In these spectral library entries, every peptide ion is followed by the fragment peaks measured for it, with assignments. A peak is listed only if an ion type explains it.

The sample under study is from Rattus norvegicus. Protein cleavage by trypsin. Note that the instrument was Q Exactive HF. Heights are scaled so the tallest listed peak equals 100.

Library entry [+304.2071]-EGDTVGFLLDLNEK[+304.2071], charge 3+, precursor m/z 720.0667
mz=120.081 int=100.0 [F immonium]
mz=305.215 int=5.7 [tag ion]
mz=342.202 int=4.0 [int LLD]
mz=434.257 int=2.7 [b_1]
mz=451.320 int=20.8 [y_1]
mz=562.353 int=3.1 [y_2-H2O]
mz=580.362 int=9.4 [y_2]
mz=606.305 int=8.5 [b_3]
mz=677.378 int=4.1 [y_3-NH3]
mz=689.343 int=7.1 [b_4-H2O]
mz=694.406 int=17.3 [y_3]
mz=707.353 int=20.1 [b_4]
mz=778.427 int=2.8 [a_5]
mz=788.410 int=6.6 [b_5-H2O]
mz=790.463 int=2.1 [y_4-NH3]
mz=806.421 int=14.4 [b_5]
mz=807.490 int=6.2 [y_4]
mz=863.443 int=63.2 [b_6]
mz=905.491 int=3.3 [y_5-NH3]
mz=922.517 int=9.0 [y_5]
mz=982.516 int=7.5 [a_7]
mz=1010.511 int=29.6 [b_7]
mz=1035.601 int=4.4 [y_6]
mz=1123.597 int=6.2 [b_8]
mz=1351.708 int=2.8 [b_10]
Probability correct: 99%

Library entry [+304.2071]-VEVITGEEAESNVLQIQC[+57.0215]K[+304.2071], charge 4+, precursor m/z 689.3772
mz=288.119 int=10.8 [int TGE]
mz=301.151 int=6.9 [int SNV]
mz=305.214 int=7.0 [tag ion]
mz=316.114 int=5.7 [int GEE]
mz=404.283 int=9.8 [b_1]
mz=417.162 int=6.9 [int TGEE]
mz=451.320 int=35.5 [y_1]
mz=533.325 int=37.5 [b_2]
mz=604.399 int=7.8 [a_3]
mz=611.351 int=60.4 [y_2]
mz=632.394 int=100.0 [b_3]
mz=722.383 int=19.5 [y_3-NH3]
mz=739.409 int=45.3 [y_3]
mz=745.478 int=76.5 [b_4]
mz=828.515 int=17.8 [b_5-H2O]
mz=846.525 int=36.8 [b_5]
mz=852.493 int=31.7 [y_4]
mz=885.536 int=18.3 [b_6-H2O]
mz=903.547 int=12.1 [b_6]
mz=963.527 int=7.8 [y_5-NH3]
mz=980.553 int=17.1 [y_5]
mz=1032.590 int=21.1 [b_7]
mz=1093.643 int=12.0 [y_6]
mz=1161.633 int=17.3 [b_8]
mz=1661.855 int=10.5 [b_13]
Probability correct: 99%